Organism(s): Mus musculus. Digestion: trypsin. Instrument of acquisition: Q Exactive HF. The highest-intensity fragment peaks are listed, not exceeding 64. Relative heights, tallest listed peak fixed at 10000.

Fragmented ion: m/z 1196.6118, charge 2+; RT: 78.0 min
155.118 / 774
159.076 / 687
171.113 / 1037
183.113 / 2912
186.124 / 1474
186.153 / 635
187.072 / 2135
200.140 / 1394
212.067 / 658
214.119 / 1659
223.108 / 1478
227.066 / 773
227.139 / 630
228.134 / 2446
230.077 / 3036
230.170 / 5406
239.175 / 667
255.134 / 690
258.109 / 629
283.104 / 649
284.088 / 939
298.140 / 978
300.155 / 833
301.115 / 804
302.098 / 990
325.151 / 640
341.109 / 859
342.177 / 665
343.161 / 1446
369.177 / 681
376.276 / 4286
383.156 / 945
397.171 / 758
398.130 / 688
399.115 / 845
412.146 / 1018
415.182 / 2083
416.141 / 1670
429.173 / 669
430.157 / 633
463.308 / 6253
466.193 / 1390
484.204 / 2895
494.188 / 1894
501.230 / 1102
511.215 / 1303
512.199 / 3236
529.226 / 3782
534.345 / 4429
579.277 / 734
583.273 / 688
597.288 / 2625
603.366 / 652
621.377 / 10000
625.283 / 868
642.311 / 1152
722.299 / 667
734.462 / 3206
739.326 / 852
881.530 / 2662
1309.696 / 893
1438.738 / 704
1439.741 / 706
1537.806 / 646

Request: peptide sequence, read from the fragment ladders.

Charge 2+ and m/z 1196.6118 put the neutral mass of the precursor at 2391.209 Da.

Reading from the C-terminal end, the y series starts at water plus a proton (19.018):
y1 376.276: +357.258 = K(+229.16)
y2 463.308: +87.032 = S
y3 534.345: +71.037 = A
y4 621.377: +87.032 = S
y5 734.462: +113.085 = L/I
y6 881.530: +147.068 = F
y 1309.696: +428.166 = an unresolved gap
y 1438.738: +129.042 = E
y 1537.806: +99.068 = V
Remaining mass between the last y ion and MH+: 854.41 = an unresolved gap

Series: b; read from: N-terminus; start: a proton (1.007):
b2 171.113: +170.106 = a gap that could be A + V, or G + L/I
b3 300.155: +129.042 = E
b4 415.182: +115.027 = D
b5 529.226: +114.044 = N
b6 642.311: +113.085 = L/I

The complement of y 1537.806 lies 213.11 from b 642.311: a gap that could be G + R, or N + V

That gives [gap 170.106]EDNL[gap 213.11]VE[gap 428.166]FLSASK(tmt); these steps do not settle the rest. L is written for L/I.

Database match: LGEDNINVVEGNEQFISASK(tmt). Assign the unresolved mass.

LG accounts for the 170.106 gap (calc. 170.106).
NV accounts for the 213.11 gap (calc. 213.111).
GNEQ accounts for the 428.166 gap (calc. 428.166).
Its calculated mass is 2391.212 Da, and the precursor gives 2391.209.

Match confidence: near certain, 99%
Labelled peaks:
159.08,int(SA)
171.11,b2
186.12,int(NV-CO)
187.07,int(GE)
200.14,int(NI-CO)
214.12,int(NV)
228.13,int(NI)
230.08,int(DN)
230.17,tag ion
258.11,int(EQ)
283.10,int(EGN-H2O)
284.09,int(GED-H2O)
300.16,b3
301.12,int(EGN)
302.10,int(GED)
342.18,int(NIN)
343.16,int(DNI)
376.28,y1
397.17,b4-H2O
415.18,b4
416.14,int(GEDN)
429.17,int(GNEQ)
430.16,int(EGNE)
463.31,y2
501.23,a5
511.22,b5-H2O
512.20,b5-NH3
529.23,b5
534.35,y3
603.37,y4-H2O
621.38,y4
625.28,b6-NH3
642.31,b6
734.46,y5
739.33,b7-NH3
881.53,y6
1309.70,y10
1438.74,y11
1439.74,y11 isotope
1537.81,y12